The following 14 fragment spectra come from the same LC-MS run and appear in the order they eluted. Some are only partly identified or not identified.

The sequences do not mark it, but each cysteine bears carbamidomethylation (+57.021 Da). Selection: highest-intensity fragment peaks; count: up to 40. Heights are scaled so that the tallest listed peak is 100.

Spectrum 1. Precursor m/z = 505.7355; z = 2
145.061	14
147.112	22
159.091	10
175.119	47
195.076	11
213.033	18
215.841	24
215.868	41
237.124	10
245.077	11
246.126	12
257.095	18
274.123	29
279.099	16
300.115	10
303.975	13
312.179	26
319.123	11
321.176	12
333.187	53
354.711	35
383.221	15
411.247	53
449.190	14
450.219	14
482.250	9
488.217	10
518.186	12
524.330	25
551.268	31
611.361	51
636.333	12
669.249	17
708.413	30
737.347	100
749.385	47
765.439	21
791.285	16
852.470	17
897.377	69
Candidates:
  ICWTESSK, confident, 99%
Molecular formula: C43H67N11O15S
Ions assigned:
737.347	y6
897.377	y7
551.268	y5
274.123	b2
147.112	y1
449.190	y7++
450.219	y4
321.176	y3
246.126	a2
159.091	immonium W
Further peaks fit a co-eluting peptide: QEYDESGPSIVHR [z=3] - y1 175.119, y2 312.179, y3 411.247, y4 524.330, y5 611.361, y6 708.413, y7 765.439, y8 852.470

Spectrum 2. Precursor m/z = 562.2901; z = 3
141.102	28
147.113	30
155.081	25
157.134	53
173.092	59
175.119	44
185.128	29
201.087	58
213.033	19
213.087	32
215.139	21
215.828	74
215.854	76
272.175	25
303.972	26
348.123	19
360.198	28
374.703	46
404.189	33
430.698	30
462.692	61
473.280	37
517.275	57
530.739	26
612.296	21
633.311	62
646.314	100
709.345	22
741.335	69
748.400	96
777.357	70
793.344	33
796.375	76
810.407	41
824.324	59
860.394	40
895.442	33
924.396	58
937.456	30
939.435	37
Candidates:
  KEPEQEPVPTQFQK, probable, 90%
Molecular formula: C75H117N19O25
Ions assigned:
748.400	y6
741.335	b6
374.703	y6++
147.113	y1
937.456	b8
612.296	b5
Further peaks fit a co-eluting peptide: AEM[Oxidation]MELNDR [z=2] - y1 175.119, b2 201.087, b3 348.123, y3 404.189, y4 517.275, y5 646.314, y6 777.357

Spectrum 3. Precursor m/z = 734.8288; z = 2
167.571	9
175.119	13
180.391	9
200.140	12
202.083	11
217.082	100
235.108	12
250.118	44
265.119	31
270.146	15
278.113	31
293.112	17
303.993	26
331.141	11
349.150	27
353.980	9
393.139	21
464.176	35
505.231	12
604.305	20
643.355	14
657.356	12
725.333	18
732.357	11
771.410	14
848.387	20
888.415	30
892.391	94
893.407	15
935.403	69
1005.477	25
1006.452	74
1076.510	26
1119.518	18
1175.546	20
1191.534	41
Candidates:
  NYDAICQVNSER, confident, 99%
Molecular formula: C59H93N19O23S
Ions assigned:
892.391	y7
250.118	a2
1191.534	y10
464.176	b4
278.113	b2
1076.510	y9
1005.477	y8
393.139	b3
604.305	y5
175.119	y1
505.231	y4
732.357	y6

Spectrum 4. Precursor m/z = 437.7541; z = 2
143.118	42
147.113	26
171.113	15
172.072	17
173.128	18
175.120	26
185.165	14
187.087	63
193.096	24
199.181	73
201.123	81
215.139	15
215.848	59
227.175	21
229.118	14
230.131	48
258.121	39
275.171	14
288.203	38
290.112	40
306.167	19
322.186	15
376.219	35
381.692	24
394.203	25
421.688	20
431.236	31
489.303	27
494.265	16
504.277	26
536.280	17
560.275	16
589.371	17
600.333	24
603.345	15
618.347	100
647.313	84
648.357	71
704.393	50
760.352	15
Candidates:
  AVTVTDLR, probable, 85%
Molecular formula: C37H67N11O13
Ions assigned:
704.393	y6
143.118	a2
288.203	y2
175.120	y1
504.277	y4
171.113	b2
603.345	y5

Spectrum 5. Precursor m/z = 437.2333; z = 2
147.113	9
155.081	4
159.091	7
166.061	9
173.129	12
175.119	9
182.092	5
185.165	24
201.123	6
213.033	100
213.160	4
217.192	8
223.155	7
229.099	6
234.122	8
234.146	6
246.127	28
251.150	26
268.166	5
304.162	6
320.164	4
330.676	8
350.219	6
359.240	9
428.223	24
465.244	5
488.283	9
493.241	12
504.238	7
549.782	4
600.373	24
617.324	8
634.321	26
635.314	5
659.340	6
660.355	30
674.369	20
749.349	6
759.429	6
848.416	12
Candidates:
  QAWEAIR, confident, 99%
Molecular formula: C39H60N12O11
Ions assigned:
428.223	precursor-H2O++
674.369	y5
175.119	y1
359.240	y3
488.283	y4
159.091	immonium W
182.092	b2-H2O

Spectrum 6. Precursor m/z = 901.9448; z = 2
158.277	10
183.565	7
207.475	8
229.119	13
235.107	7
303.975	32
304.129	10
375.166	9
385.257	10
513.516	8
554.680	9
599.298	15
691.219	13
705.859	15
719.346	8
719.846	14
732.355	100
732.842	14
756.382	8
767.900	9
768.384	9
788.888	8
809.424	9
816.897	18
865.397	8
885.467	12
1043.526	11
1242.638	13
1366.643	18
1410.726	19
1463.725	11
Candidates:
  SFSAPAAQAYGHETPLR, probable, 90%
Molecular formula: C80H119N23O25
Ions assigned:
1410.726	y13
705.859	y13++
1242.638	y11
1043.526	y9
1463.725	y14-H2O
304.129	b3-H2O
385.257	y3
809.424	y7
375.166	b4-H2O
235.107	b2

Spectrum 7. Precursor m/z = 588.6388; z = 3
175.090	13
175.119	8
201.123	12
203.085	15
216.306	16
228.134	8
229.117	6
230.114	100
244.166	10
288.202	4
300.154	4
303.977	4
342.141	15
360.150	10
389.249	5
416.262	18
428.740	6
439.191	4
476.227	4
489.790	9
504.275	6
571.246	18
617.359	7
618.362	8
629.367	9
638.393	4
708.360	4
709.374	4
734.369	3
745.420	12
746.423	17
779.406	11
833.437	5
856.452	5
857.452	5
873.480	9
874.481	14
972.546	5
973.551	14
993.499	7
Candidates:
  ASSTCPVTFENVKVPK, possible, 60%
Ions assigned:
244.166	y2
629.367	y11++
709.374	y12++

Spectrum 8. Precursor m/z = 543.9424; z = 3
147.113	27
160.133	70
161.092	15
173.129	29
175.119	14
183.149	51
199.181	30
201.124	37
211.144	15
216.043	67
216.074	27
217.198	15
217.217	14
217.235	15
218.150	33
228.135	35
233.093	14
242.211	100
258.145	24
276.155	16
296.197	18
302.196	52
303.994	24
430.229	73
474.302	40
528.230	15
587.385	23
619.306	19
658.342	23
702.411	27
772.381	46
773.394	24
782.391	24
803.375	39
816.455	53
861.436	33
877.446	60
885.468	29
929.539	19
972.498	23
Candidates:
  YNIVHSLPSDLDEK, possible, 60%
Ions assigned:
803.375	y7
147.113	y1
258.145	y2-H2O
276.155	y2
Further peaks fit a co-eluting peptide: LSLNIDPDAK [z=2] - b2 201.124, y2 218.150, y4 430.229, y6 658.342, y7 772.381, y8 885.468, y9 972.498

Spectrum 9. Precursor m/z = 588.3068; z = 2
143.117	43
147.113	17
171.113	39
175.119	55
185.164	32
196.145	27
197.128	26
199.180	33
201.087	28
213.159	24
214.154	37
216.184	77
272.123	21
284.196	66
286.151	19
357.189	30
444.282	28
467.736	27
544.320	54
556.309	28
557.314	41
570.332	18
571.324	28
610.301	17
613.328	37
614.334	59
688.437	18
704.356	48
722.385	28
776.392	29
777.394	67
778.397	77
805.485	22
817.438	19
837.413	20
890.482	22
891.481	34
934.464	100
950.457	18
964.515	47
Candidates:
  QLPDAEFLSR, probable, 90%
Molecular formula: C52H82N14O17
Ions assigned:
934.464	y8
175.119	y1
214.154	a2
722.385	y6
467.736	y8++
837.413	y7

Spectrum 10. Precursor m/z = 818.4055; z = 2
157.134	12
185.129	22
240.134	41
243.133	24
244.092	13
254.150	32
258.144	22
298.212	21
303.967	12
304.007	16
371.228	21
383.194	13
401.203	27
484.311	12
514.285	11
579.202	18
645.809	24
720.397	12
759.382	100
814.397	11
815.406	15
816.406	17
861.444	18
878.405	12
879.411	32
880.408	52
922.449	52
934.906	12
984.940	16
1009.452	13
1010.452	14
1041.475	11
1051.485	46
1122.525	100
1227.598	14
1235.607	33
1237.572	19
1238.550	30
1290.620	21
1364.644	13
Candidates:
  ASLEIAEYPCVEVR, probable, 90%
Molecular formula: C71H114N18O24S
Ions assigned:
759.382	y6
1122.525	y9
922.449	y7
1051.485	y8
1235.607	y10
254.150	b3-H2O
401.203	b4
243.133	int. LE
185.129	int. IA
1364.644	y11
383.194	b4-H2O
157.134	int. IA-CO
514.285	b5

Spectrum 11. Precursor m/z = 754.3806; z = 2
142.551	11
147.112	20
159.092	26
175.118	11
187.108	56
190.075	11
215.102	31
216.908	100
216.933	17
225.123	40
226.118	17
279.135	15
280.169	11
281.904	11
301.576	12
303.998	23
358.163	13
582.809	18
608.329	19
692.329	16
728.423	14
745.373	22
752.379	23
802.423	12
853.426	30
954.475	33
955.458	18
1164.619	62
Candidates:
  DVEPLTTLEFSEK, confident, 99%
Molecular formula: C67H106N14O25
Ions assigned:
1164.619	y10
187.108	a2
954.475	y8
215.102	b2
853.426	y7
752.379	y6
745.373	precursor-H2O++
147.112	y1
582.809	y10++

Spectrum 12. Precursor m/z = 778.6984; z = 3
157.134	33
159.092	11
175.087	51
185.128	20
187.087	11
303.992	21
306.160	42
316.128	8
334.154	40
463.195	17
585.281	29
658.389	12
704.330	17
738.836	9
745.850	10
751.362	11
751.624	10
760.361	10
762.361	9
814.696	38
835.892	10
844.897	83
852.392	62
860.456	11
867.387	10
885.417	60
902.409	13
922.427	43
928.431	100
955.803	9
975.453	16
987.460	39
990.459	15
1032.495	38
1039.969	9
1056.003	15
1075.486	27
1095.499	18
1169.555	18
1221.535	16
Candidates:
  ALAEDSDIFFDYSGRELEEK, probable, 90%
Molecular formula: C103H152N24O38
Ions assigned:
157.134	a2
1075.486	y18++
185.128	b2
975.453	y16++
860.456	y7
751.362	y12-H2O++
760.361	y12++
1039.969	y17++

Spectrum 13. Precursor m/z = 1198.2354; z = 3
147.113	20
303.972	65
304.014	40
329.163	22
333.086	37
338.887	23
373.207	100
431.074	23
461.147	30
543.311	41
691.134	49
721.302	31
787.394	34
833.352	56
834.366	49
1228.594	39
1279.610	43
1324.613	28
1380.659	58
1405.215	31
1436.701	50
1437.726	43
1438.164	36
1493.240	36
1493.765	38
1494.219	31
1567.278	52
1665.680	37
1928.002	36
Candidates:
  CGDGAFLLTTTPRPVIVEPM[Oxidation]EQFDDEDGLPEK, probable, 90%
Molecular formula: C156H242N38O55S2
Ions assigned:
373.207	y3
833.352	y14++
1436.701	y25++
834.366	b8
1279.610	b23-H2O++
543.311	y5
1228.594	y21++
333.086	b3
1665.680	y14
1493.240	y26++
1928.002	b18
787.394	y7
721.302	b7
461.147	b5
147.113	y1

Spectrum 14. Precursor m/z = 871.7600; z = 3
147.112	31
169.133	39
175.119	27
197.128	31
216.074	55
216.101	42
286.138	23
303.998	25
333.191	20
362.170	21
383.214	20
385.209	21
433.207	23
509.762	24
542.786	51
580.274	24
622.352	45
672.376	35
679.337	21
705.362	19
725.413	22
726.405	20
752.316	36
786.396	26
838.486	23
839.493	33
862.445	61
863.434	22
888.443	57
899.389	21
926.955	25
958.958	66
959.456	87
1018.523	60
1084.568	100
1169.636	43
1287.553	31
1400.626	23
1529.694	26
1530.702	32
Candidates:
  VDFALSCHEDLLEPVSEPIEWK, probable, 90%
Molecular formula: C118H177N27O38S
Ions assigned:
1084.568	y9
888.443	y7
542.786	y9++
672.376	y5
1530.702	b13 iso1
1287.553	b11
147.112	y1
1529.694	b13
433.207	b4
362.170	b3
333.191	y2

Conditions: The analysed material came from Bos taurus. The study asks how a high versus moderate plane of nutrition from 2 to 12 weeks of age affects the proteome of the hypothalamic arcuate nucleus in dairy bull calves, in the context of earlier reproductive development. Arcuate nucleus tissue was collected at 12 weeks of age from calves in both diet groups and analysed by label-free proteomics, alongside miRNA and mRNA sequencing. Tissue homogenised with beads, protein extracted and digested with the PreOmics iST kit; peptides in 3% acetonitrile/0.1% formic acid analysed by label-free nanoLC-MS/MS on an M-Class UPLC coupled to a Q Exactive HF-X; MaxQuant/Andromeda search. Sample details: material: hypothalamic arcuate nucleus. Enzyme used for proteolysis: trypsin. The spectra were recorded with HCD fragmentation.